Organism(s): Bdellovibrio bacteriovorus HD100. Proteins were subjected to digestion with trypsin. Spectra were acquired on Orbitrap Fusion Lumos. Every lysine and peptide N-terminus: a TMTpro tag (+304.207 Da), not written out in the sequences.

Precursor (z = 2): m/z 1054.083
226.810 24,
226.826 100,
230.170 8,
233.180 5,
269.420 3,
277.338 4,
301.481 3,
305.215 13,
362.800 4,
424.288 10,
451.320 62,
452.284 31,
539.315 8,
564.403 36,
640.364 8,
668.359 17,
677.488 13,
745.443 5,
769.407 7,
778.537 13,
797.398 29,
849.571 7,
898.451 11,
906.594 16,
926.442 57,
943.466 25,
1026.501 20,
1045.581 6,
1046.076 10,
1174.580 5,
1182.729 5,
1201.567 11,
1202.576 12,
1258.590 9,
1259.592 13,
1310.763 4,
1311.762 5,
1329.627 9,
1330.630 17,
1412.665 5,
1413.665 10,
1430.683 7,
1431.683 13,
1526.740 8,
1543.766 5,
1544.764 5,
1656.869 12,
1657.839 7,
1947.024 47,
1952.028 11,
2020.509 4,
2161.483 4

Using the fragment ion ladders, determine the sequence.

Precursor (2+) at m/z 1054.083: neutral mass 2106.151 Da.

Stepping through the y ions from the C-terminus, beginning from water plus a proton (19.018):
y1 451.320: +432.302 = K(+304.21)
y2 564.403: +113.083 = L/I
y3 677.488: +113.085 = L/I
y4 778.537: +101.049 = T
y5 849.571: +71.034 = A
y6 906.594: +57.023 = G
y 1310.763: +404.169 = a gap, left open
Gap from the last y ion to MH+: 796.40 = a gap, left open

b series, read from the N-terminus, starting from a proton (1.007):
b1 452.284: +451.277 = F with the terminal +304.21
b2 539.315: +87.031 = S
b3 668.359: +129.044 = E
b4 797.398: +129.039 = E
b5 926.442: +129.044 = E
b7 1201.567: +275.125 = a gap that could be F + Q
b8 1258.590: +57.023 = G
b9 1329.627: +71.037 = A
b10 1430.683: +101.056 = T
b11 1543.766: +113.083 = L/I
Interval from the last b ion to the full peptide (MH+ less H2O): 545.38 = a gap that could be K(+304.21) + L/I

Together the steps give FSEEE[275.125 Da]GATLLK, with each open stretch written as its mass. L is written for L/I.

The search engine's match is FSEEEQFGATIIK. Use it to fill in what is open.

The gap of 275.125 is QF, calculated 275.127.
Calculated mass 2106.149 Da; observed 2106.151 Da.

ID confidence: 0.99
Fragment annotation: intact tag (305.22); a1 (424.29); y1 (451.32); b1 (452.28); b2 (539.32); y2 (564.40); a3 (640.36); b3 (668.36); y3 (677.49); a4 (769.41); y4 (778.54); b4 (797.40); y5 (849.57); a5 (898.45); y6 (906.59); b5 (926.44); b7 (1201.57); b7 isotope (1202.58); b8 (1258.59); b8 isotope (1259.59); y9 (1310.76); y9 isotope (1311.76); b9 (1329.63); b10-H2O (1412.67); b10 (1430.68); b11-NH3 (1526.74); b11 (1543.77); b11 isotope (1544.76)